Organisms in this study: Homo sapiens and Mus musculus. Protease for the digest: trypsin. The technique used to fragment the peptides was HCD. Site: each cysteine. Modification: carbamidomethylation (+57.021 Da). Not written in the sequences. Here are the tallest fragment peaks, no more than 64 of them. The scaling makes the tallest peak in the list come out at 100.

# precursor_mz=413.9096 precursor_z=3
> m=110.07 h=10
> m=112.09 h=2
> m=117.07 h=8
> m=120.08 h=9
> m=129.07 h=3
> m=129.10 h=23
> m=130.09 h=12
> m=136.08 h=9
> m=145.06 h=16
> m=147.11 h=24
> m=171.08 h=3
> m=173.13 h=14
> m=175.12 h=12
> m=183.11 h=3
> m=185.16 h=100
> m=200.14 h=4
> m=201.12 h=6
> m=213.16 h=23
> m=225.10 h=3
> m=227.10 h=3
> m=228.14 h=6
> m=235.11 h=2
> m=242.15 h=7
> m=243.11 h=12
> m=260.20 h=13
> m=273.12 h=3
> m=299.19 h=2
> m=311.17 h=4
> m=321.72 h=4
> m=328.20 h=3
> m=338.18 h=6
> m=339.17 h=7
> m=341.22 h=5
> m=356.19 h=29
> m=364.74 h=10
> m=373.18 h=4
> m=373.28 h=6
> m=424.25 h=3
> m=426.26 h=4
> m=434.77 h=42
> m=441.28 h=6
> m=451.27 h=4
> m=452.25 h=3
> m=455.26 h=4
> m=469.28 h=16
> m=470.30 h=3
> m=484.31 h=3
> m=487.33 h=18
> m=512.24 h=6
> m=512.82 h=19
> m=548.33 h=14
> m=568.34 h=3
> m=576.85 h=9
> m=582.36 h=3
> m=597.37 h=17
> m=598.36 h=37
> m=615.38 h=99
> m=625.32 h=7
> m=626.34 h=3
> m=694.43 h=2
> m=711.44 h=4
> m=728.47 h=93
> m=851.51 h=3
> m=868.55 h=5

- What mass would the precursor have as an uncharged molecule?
  From (m/z − 1.00728) × 3 we get 1238.707 Da.

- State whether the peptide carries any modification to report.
  Negative.

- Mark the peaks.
  - 112.09: R-NH3 immonium
- 117.07: a2
- 145.06: b2
- 175.12: y1
- 273.12: b4
- 321.72: y5++
- 426.26: y7-NH3++
- 434.77: y7++
- 484.31: y8++
- 512.82: y9++
- 548.33: y10++
- 576.85: y11++
- 851.51: y7-NH3

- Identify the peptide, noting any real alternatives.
  SGAGVPEVVLRR (0.99)
Another precursor seems to contribute: VLQNIIK [z=2] - y1 147.11, b2 213.16, y2 260.20, b3 341.22, y3 373.28, b4 455.26, y4 487.33, b5 568.34, y5 615.38, y6 728.47